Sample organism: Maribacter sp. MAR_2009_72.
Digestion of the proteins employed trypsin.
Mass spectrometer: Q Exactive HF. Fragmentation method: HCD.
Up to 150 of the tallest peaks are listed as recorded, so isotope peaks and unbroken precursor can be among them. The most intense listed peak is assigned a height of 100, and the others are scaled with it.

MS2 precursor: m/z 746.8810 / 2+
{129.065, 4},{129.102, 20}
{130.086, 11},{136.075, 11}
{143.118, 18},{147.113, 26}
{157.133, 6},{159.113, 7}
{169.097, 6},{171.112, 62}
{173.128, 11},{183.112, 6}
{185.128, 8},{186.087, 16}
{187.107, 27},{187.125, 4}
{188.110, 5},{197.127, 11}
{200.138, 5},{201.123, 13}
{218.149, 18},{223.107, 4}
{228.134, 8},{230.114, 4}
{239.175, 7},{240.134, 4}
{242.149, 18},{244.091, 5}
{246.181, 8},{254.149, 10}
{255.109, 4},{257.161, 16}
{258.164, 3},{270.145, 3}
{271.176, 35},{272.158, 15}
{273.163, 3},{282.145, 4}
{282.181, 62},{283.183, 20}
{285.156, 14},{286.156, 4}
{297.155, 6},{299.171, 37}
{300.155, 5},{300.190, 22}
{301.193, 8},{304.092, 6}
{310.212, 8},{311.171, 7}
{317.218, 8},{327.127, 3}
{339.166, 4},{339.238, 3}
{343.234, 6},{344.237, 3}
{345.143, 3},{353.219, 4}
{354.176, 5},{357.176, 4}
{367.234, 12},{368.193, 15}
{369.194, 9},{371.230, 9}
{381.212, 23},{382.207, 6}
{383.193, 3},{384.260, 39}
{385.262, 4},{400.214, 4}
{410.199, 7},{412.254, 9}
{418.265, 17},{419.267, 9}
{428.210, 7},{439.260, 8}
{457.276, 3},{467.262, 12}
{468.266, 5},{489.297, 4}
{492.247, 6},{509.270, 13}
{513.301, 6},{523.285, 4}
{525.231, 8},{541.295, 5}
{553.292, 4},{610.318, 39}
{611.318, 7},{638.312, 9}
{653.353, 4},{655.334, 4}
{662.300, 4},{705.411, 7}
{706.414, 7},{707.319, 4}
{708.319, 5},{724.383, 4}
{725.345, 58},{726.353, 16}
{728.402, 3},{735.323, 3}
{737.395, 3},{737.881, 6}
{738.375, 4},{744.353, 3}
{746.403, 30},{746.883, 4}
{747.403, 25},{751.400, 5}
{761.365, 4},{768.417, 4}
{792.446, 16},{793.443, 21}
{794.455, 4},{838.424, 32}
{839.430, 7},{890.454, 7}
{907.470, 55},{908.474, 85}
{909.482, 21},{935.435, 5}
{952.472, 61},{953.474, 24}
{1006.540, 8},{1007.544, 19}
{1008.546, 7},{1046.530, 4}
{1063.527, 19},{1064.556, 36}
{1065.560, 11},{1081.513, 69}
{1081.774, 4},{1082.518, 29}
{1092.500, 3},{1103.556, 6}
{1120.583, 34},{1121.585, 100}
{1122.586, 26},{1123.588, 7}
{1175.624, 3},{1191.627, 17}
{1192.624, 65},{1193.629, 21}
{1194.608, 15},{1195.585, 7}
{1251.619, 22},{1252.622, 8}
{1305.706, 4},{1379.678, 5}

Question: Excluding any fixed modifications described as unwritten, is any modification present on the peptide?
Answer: No, nothing to report.

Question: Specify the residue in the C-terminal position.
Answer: Lysine (K).

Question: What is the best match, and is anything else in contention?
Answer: LGAGLENIDTQYAK
P(correct): 90%
Could also be: none found

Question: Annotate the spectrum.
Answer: y9+ 1081.513, b2+ 171.112, y8+ 952.472, y6+ 725.345, y5+ 610.318, a5+ 384.260, b4+ 299.171, a4+ 271.176, y7+ 838.424, y9+ M+1 1082.518, y1+ 147.113, y8+ M+1 953.474, y3+ 381.212, y11+ 1251.619, y1-H2O+ 129.102, y2+ 218.149, b3+ 242.149, a2+ 143.118, int GAG 186.087, y6+ M+1 726.353, y2-NH3+ 201.123, y4+ 509.270, y1-NH3+ 130.086, immonium Y 136.075, b5+ 412.254, b7-NH3+ 638.312, y11+ M+1 1252.622, y7+ M+1 839.430, y5+ M+1 611.318, precursor-H2O++ 737.881, a6+ 513.301, y4-NH3+ 492.247, int GLE 300.155, y8-NH3+ 935.435, y13+ 1379.678, y2-H2O+ 200.138, b6+ 541.295, b8-NH3+ 751.400, y6-NH3+ 708.319, b6-H2O+ 523.285, a5+ M+1 385.262, int LEN 357.176, b8+ 768.417, b7+ 655.334, int GLE-H2O 282.145, precursor++ 746.883, int LEN-H2O 339.166

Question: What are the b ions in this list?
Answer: b2, b3, b4, b5, b6, b7 and b8.

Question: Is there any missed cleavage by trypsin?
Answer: It has none.

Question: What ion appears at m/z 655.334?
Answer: m/z 655.334 is b7+: the first 7 residues (LGAGLEN), charge 1+.

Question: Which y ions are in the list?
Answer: y1, y2, y3, y4, y5, y6, y7, y8, y9, y11 and y13.